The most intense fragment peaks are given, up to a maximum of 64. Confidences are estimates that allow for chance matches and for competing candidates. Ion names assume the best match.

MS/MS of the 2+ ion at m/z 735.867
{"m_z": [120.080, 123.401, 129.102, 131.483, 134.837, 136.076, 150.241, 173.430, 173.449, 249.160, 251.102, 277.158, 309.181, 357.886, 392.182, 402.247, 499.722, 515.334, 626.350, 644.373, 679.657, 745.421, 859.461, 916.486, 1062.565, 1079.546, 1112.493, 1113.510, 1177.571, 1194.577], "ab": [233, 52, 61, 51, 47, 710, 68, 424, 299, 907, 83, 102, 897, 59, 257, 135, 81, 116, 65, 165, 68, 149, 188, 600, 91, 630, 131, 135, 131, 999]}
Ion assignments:
- y3, 402.247
- y4, 515.334
- y5, 644.373
- y6, 745.421
- y7, 859.461
- y8, 916.486
- y9, 1079.546
- y10, 1194.577
- b2, 277.158
- b3, 392.182
- a2, 249.160
- imm Y, 136.076
Best candidate: YIDYGNTEILNR (99%)
Calculated mass: 1469.7151 Da
Matched intensity: 62%
Bond coverage: 8 of 11
Source protein: Serine/threonine-protein kinase 31 (Stk31, Q99MW1)
Position in protein: 113-124
Species: Mus musculus
Neutral mass: 1469.719 Da
Order not shown by the fragments: Y1-I2, L10-R12

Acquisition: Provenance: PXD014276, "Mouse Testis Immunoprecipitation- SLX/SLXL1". Biological source: Mus musculus. Recorded for this sample: material: testis lysate; treatment: SLX/SLXL1 antibody immunoprecipitation. The enzyme used for digestion was trypsin. Ion dissociation was performed by HCD.